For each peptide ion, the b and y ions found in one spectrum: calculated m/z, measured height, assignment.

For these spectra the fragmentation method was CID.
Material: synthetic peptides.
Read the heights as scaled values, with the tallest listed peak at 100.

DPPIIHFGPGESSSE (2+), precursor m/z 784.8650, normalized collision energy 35
235.092: 5 (y2)
310.140: 8 (b3)
322.124: 3 (y3)
409.157: 11 (y4)
423.224: 16 (b4)
439.232: 1 (b8++)
536.308: 24 (b5)
538.199: 2 (y5)
580.790: 6 (b11++)
595.221: 1 (y6)
624.306: 9 (b12++)
667.822: 24 (b13++)
673.367: 13 (b6)
678.825: 76 (y13++)
692.273: 40 (y7)
711.338: 62 (b14++)
727.352: 100 (y14++)
749.295: 24 (y8)
820.435: 17 (b7)
877.457: 36 (b8)
896.363: 19 (y9)
974.509: 2 (b9)
1031.531: 5 (b10)
1033.422: 53 (y10)
1146.506: 29 (y11)
1160.573: 45 (b11)
1247.605: 14 (b12)
1259.590: 7 (y12)
1334.638: 10 (b13)
1356.643: 33 (y13)
1421.670: 1 (b14)

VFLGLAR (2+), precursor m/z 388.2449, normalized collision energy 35
246.156: 4 (y2)
247.144: 50 (b2)
338.711: 2 (y6++)
359.240: 3 (y3)
360.228: 18 (b3)
416.262: 34 (y4)
417.250: 8 (b4)
529.346: 100 (y5)
530.334: 25 (b5)
676.414: 5 (y6)

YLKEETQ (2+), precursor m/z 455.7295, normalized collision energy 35
147.076: 9 (y1)
248.124: 7 (y2)
277.155: 31 (b2)
374.198: 1 (y6++)
377.167: 1 (y3)
382.695: 2 (b6++)
405.250: 2 (b3)
506.209: 2 (y4)
534.292: 2 (b4)
634.304: 100 (y5)
663.335: 7 (b5)
747.388: 8 (y6)
764.383: 22 (b6)

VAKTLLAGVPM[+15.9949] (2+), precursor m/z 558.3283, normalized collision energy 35
166.053: 2 (y1)
263.106: 72 (y2)
299.208: 2 (b3)
362.174: 4 (y3)
400.255: 1 (b4)
419.196: 8 (y4)
427.279: 1 (b9++)
473.276: 4 (y9++)
475.805: 3 (b10++)
490.233: 14 (y5)
508.794: 12 (y10++)
513.340: 6 (b5)
603.317: 5 (y6)
626.424: 16 (b6)
697.461: 22 (b7)
716.401: 1 (y7)
754.482: 9 (b8)
817.449: 11 (y8)
853.551: 100 (b9)
945.544: 2 (y9)

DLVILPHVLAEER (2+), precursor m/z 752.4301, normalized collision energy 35
229.118: 6 (b2)
304.162: 4 (y2)
328.187: 20 (b3)
394.737: 1 (b7++)
427.230: 5 (y7++)
433.204: 2 (y3)
441.271: 19 (b4)
444.271: 2 (b8++)
475.756: 13 (y8++)
500.813: 2 (b9++)
504.241: 4 (y4)
532.298: 6 (y9++)
536.332: 1 (b10++)
554.355: 9 (b5)
588.840: 17 (y10++)
600.853: 2 (b11++)
617.325: 37 (y5)
638.375: 15 (y11++)
651.408: 3 (b6)
665.374: 5 (b12++)
694.917: 11 (y12++)
716.394: 10 (y6)
788.466: 4 (b7)
853.453: 4 (y7)
887.535: 5 (b8)
950.505: 100 (y8)
1000.619: 3 (b9)
1063.589: 24 (y9)
1071.656: 2 (b10)
1176.674: 11 (y10)
1200.699: 6 (b11)
1329.741: 2 (b12)

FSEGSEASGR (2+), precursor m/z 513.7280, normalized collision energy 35
175.119: 18 (y1)
232.140: 18 (y2)
235.108: 43 (b2)
303.646: 4 (y6++)
319.172: 39 (y3)
364.150: 18 (b3)
390.210: 57 (y4)
396.678: 21 (y8++)
421.172: 29 (b4)
440.194: 21 (y9++)
508.204: 11 (b5)
519.252: 14 (y5)
606.284: 29 (y6)
637.246: 11 (b6)
663.306: 100 (y7)
708.284: 11 (b7)
792.348: 89 (y8)
795.316: 4 (b8)
852.337: 7 (b9)
879.380: 21 (y9)

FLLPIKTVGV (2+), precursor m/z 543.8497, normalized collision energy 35
175.108: 3 (y2)
261.160: 49 (b2)
357.231: 8 (y7++)
374.244: 42 (b3)
375.224: 7 (y4)
413.773: 30 (y8++)
456.799: 3 (b8++)
470.315: 2 (y9++)
471.297: 4 (b4)
485.310: 10 (b9++)
503.319: 3 (y5)
584.381: 1 (b5)
616.403: 1 (y6)
712.476: 1 (b6)
713.456: 100 (y7)
813.523: 2 (b7)
826.540: 26 (y8)
912.592: 9 (b8)
969.613: 3 (b9)